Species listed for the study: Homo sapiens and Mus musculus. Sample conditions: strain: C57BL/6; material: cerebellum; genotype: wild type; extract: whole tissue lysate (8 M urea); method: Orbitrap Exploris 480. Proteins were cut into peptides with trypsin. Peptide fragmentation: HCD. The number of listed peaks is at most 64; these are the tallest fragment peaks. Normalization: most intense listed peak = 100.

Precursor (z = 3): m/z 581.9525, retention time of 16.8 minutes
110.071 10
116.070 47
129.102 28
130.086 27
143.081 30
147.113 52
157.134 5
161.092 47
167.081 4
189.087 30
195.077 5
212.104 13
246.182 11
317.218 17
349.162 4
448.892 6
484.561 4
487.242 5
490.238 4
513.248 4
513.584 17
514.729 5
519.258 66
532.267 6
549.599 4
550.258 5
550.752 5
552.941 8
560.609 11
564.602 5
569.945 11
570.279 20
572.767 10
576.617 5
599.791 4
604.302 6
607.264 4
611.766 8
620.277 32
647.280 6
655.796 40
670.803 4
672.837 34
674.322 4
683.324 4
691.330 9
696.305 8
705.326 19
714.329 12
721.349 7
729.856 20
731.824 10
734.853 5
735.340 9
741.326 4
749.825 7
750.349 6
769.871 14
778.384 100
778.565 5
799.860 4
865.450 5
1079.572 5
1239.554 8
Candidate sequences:
1) STPNHQVDRNYDAVK, high
Precursor mass error: +1.2 ppm
Intensity explained: 54%
Protein's organism: Mus musculus
Observed mass: 1742.836 Da
Stretches of unproven order: Q6-D8, R9-D12
Assignments:
110.071 10 imm(H)
116.070 47 n/a
129.102 28 y1-H2O+
130.086 27 y1-NH3+
143.081 30 n/a
147.113 52 y1+
157.134 5 n/a
161.092 47 a2+
167.081 4 n/a
189.087 30 b2+
195.077 5 n/a
212.104 13 int. PN
246.182 11 y2+
317.218 17 y3+
349.162 4 int. PNH
448.892 6 n/a
484.561 4 n/a
487.242 5 n/a
490.238 4 n/a
513.248 4 n/a
513.584 17 n/a
514.729 5 n/a
519.258 66 y13+++
532.267 6 n/a
549.599 4 n/a
550.258 5 n/a
550.752 5 n/a
552.941 8 y14+++
560.609 11 n/a
564.602 5 n/a
569.945 11 n/a
570.279 20 n/a
572.767 10 n/a
576.617 5 n/a
599.791 4 n/a
604.302 6 y10++
607.264 4 n/a
611.766 8 n/a
620.277 32 n/a
647.280 6 n/a
655.796 40 n/a
670.803 4 n/a
672.837 34 y11++
674.322 4 n/a
683.324 4 n/a
691.330 9 n/a
696.305 8 n/a
705.326 19 n/a
714.329 12 n/a
721.349 7 y12-NH3++
729.856 20 y12++
731.824 10 n/a
734.853 5 n/a
735.340 9 n/a
741.326 4 b13-NH3++
749.825 7 n/a
750.349 6 n/a
769.871 14 y13-NH3++
778.384 100 y13++
778.565 5 n/a
799.860 4 n/a
865.450 5 y7+
1079.572 5 n/a
1239.554 8 n/a